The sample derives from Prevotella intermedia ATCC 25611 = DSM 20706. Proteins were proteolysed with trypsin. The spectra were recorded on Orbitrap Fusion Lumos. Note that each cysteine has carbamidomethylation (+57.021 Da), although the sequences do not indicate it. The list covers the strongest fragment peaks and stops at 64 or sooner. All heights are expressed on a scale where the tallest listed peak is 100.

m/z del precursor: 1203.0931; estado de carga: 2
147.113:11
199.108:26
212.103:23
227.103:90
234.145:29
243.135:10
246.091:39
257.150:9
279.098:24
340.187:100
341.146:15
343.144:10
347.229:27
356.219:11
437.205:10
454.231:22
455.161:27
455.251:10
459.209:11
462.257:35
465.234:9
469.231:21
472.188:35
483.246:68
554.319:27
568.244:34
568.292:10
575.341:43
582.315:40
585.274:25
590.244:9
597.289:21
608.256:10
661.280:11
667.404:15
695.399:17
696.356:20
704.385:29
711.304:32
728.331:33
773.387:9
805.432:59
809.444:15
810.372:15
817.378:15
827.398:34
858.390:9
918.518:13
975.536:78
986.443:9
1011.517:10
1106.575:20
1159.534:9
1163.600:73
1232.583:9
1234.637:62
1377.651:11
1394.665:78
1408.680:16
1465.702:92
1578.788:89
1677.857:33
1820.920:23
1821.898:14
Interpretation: MNPELE[+14.0157]VLACAGMGLTELDLSK
Estimated probability: 0.90
Mods: methylation on E6 | Calculated mass: 2404.1688 Da | Explained intensity: 84% | Bond coverage: 20 of 21 | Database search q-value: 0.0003
Explained peaks:
  147.11 y1+
  199.11 int. PE-CO
  212.10 int. NP
  227.10 int. PE
  234.15 y2+
  243.14 int. EL
  246.09 b2+
  257.15 int. LE[+14.0157]
  340.19 int. PEL
  341.15 int. NPE
  343.14 b3+
  347.23 y3+
  356.22 int. LE[+14.0157]V
  454.23 int. NPEL
  455.16 b4-NH3+
  459.21 int. TELD
  462.26 y4+
  472.19 b4+
  483.25 int. PELE[+14.0157]
  568.24 b5-NH3+
  575.34 y5+
  582.32 int. PELE[+14.0157]V
  585.27 b5+
  695.40 int. PELE[+14.0157]VL
  704.39 y6+
  711.30 b6-NH3+
  728.33 b6+
  805.43 y7+
  810.37 b7-NH3+
  827.40 b7+
  918.52 y8+
  975.54 y9+
  1011.52 b9+
  1106.58 y10+
  1163.60 y11+
  1234.64 y12+
  1377.65 y13-NH3+
  1394.67 y13+
  1465.70 y14+
  1578.79 y15+
  1677.86 y16+
  1820.92 y17+